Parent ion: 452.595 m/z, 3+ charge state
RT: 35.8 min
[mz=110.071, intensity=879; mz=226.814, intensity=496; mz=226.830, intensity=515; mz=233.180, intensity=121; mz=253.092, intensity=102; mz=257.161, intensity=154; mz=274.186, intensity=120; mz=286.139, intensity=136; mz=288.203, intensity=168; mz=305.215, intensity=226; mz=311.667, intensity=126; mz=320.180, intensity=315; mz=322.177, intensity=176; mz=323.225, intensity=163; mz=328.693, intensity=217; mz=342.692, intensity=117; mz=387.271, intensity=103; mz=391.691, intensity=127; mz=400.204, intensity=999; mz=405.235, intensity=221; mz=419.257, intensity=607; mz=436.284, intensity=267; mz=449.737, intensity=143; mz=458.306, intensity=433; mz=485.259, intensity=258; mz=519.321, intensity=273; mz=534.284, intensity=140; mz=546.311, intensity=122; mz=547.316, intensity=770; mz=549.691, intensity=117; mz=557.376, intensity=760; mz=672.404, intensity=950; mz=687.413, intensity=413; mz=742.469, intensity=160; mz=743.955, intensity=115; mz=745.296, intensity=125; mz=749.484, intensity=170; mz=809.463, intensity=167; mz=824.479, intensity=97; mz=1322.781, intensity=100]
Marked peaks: [(274.186, "y2 +VR"), (387.271, "y3 +I"), (458.306, "y4 +A"), (557.376, "y5 +V"), (672.404, "y6 +D"), (809.463, "y7 +H"), (405.235, "y7++"), (419.257, "b1 +[TMTpro]-N"), (547.316, "b2 +Q"), (342.692, "b3++ +H"), (400.204, "b4++ +D"), (449.737, "b5++ +V"), (485.259, "b6++ +A"), (257.161, "y2-NH3"), (391.691, "b4-NH3++"), (519.321, "a2"), (253.092, "int. HD"), (286.139, "int. DVA"), (110.071, "Imm-H"), (305.215, "tag ion")]
Proposed peptide: [TMTpro]-NQHDVAIVR
ID confidence: confident, 99%
Elemental formula: C52[13C]7H99N17[15N]2O17 | Theoretical neutral mass: 1354.7642 Da | Bonds covered: 7 of 8 | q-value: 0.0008 | Measured neutral mass: 1354.763 Da | Cleavage: one end was not made by the enzyme | Residues the ladder does not order: V8-R9

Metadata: Protease: trypsin. The instrument used was Orbitrap Fusion Lumos.